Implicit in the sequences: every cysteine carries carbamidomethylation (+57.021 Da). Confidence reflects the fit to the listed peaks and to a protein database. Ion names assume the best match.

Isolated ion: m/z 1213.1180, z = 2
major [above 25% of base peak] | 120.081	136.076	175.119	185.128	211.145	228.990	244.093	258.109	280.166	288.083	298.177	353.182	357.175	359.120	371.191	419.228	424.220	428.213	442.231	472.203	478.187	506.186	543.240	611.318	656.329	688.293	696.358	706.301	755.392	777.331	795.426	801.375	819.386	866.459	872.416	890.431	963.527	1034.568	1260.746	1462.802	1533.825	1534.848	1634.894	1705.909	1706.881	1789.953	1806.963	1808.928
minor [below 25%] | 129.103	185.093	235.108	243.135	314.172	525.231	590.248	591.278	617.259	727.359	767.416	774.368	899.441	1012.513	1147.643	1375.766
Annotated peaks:
  120.081 immonium F
  175.119 y1
  244.093 b2
  359.120 b3
  506.186 b4
  767.416 y15++
  963.527 y9
  1034.568 y10
  1147.643 y11
  1260.746 y12
  1375.766 y13
  1462.802 y14
  1533.825 y15
  1634.894 y16
  1705.909 y17
  1789.953 y18-NH3
  1806.963 y18
Putative peptide: DQDFITATASDLIASMSISGLIR
Match probability: 0.99
Alternatives: nothing close
Chemical formula: C104H173N27O37S
Calculated monoisotopic mass: 2424.2206 Da
Precursor mass error: +0.3 ppm
Intensity explained: 32%
Observed mass: 2424.221 Da
Order not shown by the fragments: D1-Q2, S15-I22

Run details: Sample details: organism: Metallosphaera javensis; material: whole cells; treatment: none (host monoculture). The proteins underwent trypsin digestion. Data were collected with HCD fragmentation on Orbitrap Exploris 480.